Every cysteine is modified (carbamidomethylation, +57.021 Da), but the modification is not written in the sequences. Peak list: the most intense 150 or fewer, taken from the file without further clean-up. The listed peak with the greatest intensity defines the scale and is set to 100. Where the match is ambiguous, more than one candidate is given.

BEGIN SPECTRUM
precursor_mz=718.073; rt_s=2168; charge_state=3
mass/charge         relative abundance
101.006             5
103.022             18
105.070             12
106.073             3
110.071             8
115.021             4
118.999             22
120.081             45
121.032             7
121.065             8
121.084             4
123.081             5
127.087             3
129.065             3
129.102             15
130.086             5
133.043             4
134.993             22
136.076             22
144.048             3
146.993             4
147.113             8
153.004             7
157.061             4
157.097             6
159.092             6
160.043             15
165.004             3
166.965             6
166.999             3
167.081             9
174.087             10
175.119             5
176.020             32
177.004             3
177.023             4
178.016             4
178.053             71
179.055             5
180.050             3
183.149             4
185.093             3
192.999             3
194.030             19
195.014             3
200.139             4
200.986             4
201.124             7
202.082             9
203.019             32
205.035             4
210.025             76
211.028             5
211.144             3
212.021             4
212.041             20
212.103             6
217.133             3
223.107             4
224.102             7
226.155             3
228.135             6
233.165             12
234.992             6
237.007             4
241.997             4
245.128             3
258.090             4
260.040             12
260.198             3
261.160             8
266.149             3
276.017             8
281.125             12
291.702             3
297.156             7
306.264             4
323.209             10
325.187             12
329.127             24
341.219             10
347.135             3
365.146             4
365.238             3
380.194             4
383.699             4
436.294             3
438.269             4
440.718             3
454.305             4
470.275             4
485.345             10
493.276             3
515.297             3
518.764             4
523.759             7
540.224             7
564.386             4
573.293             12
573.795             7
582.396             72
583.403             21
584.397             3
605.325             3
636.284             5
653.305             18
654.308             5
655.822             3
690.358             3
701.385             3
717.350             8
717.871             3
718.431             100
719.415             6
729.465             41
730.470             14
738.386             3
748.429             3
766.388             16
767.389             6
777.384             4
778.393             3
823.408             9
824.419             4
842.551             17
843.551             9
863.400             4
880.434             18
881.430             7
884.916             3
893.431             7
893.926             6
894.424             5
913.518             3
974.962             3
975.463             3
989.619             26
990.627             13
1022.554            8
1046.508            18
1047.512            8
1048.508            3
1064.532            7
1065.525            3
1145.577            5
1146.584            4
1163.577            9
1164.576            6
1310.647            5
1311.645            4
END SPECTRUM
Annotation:
| m/z | ion |
|---|---|
| 147.11 | y1 |
| 260.20 | y2 |
| 485.35 | y4 |
| 582.40 | y5 |
| 291.70 | y5++ |
| 729.47 | y6 |
| 365.24 | y6++ |
| 842.55 | y7 |
| 989.62 | y8 |
| 258.09 | b2 |
| 329.13 | b3 |
| 540.22 | b5 |
| 653.31 | b6 |
| 766.39 | b7 |
| 823.41 | b8 |
| 880.43 | b9 |
| 1064.53 | b11 |
| 1163.58 | b12 |
| 1310.65 | b13 |
| 129.10 | y1-H2O |
| 130.09 | y1-NH3 |
| 636.28 | b6-NH3 |
| 863.40 | b9-NH3 |
| 1046.51 | b11-H2O |
| 1145.58 | b12-H2O |
| 133.04 | a1 |
| 212.10 | int(GGP) |
| 228.14 | int(LGG) |
| 266.15 | int(PAP) |
| 323.21 | int(PPK) |
| 325.19 | int(PNL) |
| 341.22 | int(NLL) |
| 380.19 | int(PAPN) |
| 436.29 | int(PPKI) |
| 438.27 | int(PNLL) |
| 470.28 | int(FPPK) |
| 493.28 | int(PAPNL) |
| 120.08 | immonium F |
| 121.08 | immonium F isotope |
| 583.40 | y5 isotope |
| 654.31 | b6 isotope |
| 730.47 | y6 isotope |
| 767.39 | b7 isotope |
| 843.55 | y7 isotope |
| 881.43 | b9 isotope |
| 990.63 | y8 isotope |
| 1047.51 | b11-H2O isotope |
| 1048.51 | b11-H2O 2nd isotope |
| 1146.58 | b12-H2O isotope |
| 1164.58 | b12 isotope |
| 1311.65 | b13 isotope |
Likeliest peptide: CPAPNLLGGPSVFIFPPKIK
Confidence: 98%
PTMs: only the fixed ones; Formula: C103H162N24O24S; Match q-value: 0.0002; Residues whose order the peaks leave open: C1-P2, P4-N5, P10-S11, P17-K18

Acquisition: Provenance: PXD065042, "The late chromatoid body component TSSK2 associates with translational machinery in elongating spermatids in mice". In terms of species, the sample is from Mus musculus. Sample details: strain: C57BL/6; material: testis lysate; treatment: anti-TSSK2 immunoprecipitation; extract: co-immunoprecipitation on Protein G beads. Digestion enzyme: trypsin. MS instrument: Q Exactive HF | fragmentation: HCD.